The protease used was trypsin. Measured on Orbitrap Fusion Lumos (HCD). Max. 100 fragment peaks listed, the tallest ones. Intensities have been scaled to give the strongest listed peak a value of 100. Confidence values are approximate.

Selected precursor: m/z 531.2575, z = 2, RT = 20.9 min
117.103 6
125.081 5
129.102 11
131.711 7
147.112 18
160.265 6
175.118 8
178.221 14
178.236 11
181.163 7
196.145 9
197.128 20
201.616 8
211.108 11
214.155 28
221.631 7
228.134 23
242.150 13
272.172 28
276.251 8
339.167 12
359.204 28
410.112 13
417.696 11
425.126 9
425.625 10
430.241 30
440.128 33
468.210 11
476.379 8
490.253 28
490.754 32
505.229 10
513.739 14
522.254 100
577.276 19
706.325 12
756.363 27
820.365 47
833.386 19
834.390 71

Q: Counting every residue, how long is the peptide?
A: The peptide has 9 residues.

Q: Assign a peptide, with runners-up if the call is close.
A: QLNEM[+15.9949]ASPR
Confidence in the match: confident, 99%

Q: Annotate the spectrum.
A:
* 175.118 = y1
* 214.155 = a2
* 228.134 = internal LN
* 242.150 = b2
* 272.172 = y2
* 339.167 = b3-NH3
* 359.204 = y3
* 430.241 = y4
* 468.210 = b4-NH3
* 522.254 = parent-H2O 2+
* 577.276 = y5
* 706.325 = y6
* 756.363 = y7-CH4SO
* 820.365 = y7

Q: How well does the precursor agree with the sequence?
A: The theoretical m/z is 531.2558, which gives an error of +3.1 ppm.